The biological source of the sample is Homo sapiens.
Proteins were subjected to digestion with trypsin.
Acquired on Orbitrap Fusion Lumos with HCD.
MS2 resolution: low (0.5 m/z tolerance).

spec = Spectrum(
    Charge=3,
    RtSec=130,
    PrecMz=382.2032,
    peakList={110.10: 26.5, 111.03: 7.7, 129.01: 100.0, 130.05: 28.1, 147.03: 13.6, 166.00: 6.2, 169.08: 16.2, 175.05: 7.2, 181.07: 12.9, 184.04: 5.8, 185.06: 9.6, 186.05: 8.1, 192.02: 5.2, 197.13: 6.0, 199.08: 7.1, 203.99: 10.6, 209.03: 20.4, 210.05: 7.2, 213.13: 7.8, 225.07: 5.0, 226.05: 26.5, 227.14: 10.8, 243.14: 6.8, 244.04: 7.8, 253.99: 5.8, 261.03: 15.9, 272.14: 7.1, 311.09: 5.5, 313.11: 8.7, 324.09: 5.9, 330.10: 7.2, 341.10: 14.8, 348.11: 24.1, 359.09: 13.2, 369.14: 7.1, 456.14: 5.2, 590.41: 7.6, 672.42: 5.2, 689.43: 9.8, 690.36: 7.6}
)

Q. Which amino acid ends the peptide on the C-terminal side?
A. Lysine, written K.

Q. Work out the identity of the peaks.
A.
129.01 y1-H2O
147.03 y1
203.99 y2
226.05 b2-H2O
243.14 y3-H2O
261.03 y3
330.10 y4-H2O
341.10 b3-H2O
348.11 y4
359.09 b3
456.14 b4
689.43 y7

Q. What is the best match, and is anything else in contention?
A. DKDPVNKSGGK
Match probability: 99%

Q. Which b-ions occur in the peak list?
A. b3 and b4.

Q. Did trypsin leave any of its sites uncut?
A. Cleavage was missed after K2 and K7, for a total of 2.

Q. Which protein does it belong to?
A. Small ribosomal subunit protein eS25 (RPS25, P62851), residues 19 to 29.